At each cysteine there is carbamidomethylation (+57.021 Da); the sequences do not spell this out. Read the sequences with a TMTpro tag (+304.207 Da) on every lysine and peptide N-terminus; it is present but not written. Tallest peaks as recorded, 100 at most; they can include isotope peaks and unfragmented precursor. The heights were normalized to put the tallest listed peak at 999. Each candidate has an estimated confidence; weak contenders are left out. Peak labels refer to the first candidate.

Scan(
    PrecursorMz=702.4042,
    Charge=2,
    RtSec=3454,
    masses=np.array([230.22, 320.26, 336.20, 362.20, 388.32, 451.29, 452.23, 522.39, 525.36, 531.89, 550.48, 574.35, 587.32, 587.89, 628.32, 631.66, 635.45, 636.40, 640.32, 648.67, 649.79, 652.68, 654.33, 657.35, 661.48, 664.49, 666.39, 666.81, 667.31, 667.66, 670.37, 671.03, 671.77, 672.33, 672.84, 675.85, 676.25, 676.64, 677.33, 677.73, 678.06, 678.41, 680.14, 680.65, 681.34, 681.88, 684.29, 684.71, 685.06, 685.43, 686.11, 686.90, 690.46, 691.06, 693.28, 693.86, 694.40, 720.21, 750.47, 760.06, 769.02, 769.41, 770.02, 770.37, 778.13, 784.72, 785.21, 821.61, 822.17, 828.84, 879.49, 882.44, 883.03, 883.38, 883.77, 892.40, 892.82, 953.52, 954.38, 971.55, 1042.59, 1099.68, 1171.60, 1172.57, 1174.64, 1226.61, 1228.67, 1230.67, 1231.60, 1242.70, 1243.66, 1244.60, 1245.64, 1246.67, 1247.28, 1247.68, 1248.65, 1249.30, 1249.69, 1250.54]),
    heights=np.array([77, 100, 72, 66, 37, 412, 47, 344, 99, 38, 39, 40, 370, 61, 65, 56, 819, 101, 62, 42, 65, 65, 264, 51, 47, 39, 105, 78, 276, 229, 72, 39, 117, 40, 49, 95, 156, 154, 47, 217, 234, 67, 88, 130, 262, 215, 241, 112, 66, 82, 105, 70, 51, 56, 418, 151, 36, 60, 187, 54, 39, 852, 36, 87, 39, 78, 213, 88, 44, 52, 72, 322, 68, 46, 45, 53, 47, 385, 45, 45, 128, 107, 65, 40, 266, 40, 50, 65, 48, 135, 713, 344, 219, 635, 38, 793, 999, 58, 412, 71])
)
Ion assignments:
y1 451.29
y2 522.39
y3 635.45
y4 750.47
y5 879.49
y6 1042.59
b1 362.20
b2 525.36
b3 654.33
b4 769.41
b5 882.44
b6 953.52
parent-H2O 2+ 693.28
y1 isotope 452.23
b6 isotope 954.38
Interpretation: GYEDIAK
Confidence in the match: very strong
Mass error: -1.1 ppm; Explained intensity: 28%; Bonds covered: 6 of 6; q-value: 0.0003; Source protein: Amino acid ABC transporter, periplasmic amino acid-binding protein (KY5_2972, A0A291Q865); Position in protein: 163-169; Protein's organism: Streptomyces formicae; Observed mass: 1402.794 Da

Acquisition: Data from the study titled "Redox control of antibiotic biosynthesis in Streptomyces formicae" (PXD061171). Species of origin: Streptomyces formicae. The sample: material: whole-cell biomass; medium: SFM agar; time: 5 days growth. Proteolysis was carried out with trypsin. Tandem mass spectra were obtained on Orbitrap Eclipse by means of CID fragmentation. The fragment scans are low resolution (about ±0.5 m/z).